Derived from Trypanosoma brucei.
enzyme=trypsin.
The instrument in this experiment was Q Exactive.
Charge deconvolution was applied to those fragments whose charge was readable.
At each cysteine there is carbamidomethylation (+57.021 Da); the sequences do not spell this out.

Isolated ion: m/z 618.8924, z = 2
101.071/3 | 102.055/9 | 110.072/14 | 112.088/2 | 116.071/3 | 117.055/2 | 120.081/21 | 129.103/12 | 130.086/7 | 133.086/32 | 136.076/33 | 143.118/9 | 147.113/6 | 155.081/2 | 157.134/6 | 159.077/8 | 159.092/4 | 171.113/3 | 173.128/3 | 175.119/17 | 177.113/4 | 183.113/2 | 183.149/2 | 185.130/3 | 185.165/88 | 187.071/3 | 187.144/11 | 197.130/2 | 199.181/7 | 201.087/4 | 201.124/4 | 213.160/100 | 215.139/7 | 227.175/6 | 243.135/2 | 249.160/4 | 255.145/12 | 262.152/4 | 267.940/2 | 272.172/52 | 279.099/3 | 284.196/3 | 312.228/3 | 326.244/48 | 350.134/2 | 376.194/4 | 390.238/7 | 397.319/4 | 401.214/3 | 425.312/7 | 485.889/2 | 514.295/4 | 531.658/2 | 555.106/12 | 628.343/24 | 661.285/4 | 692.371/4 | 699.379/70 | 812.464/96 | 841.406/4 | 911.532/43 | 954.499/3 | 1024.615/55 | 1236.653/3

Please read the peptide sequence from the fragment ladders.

The uncharged mass of the precursor at m/z 618.8924 (2+) is 1235.770 Da.

Here is the y series, read from the C-terminus and starting from water plus a proton (19.018):
y1 175.119: +156.101 = R
y2 272.172: +97.053 = P
y3 401.214: +129.042 = E
y4 514.295: +113.081 = L/I
y5 628.343: +114.048 = N
y6 699.379: +71.036 = A
y7 812.464: +113.085 = L/I
y8 911.532: +99.068 = V
y9 1024.615: +113.083 = L/I
End of the y ladder to MH+: 212.16 = a gap that could be L/I + V

b ladder, starting at 1.007 for a proton, read from the N-terminus:
b2 213.160: +212.153 = a gap that could be L/I + V
b3 326.244: +113.084 = L/I
b4 425.312: +99.068 = V

What the steps support is [gap 212.153]LVLANLEPR; they leave the rest open. Leu and Ile weigh the same, so both are written L.

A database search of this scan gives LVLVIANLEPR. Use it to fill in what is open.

212.153 = LV (calculated 212.152)
Calculated mass 1235.760 Da; observed 1235.770 Da.

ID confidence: highly likely
Peak labels: 213.160: b2 | 812.464: y7 | 185.165: a2 | 699.379: y6 | 1024.615: y9 | 272.172: y2 | 326.244: b3 | 911.532: y8 | 628.343: y5 | 175.119: y1 | 255.145: y2-NH3 | 102.055: imm(E) | 425.312: b4 | 215.139: int LE-CO | 157.134: int IA-CO | 514.295: y4 | 397.319: a4 | 401.214: y3 | 185.130: int IA | 312.228: int VLV | 284.196: int VIA | 243.135: int LE | 112.088: imm(R-NH3)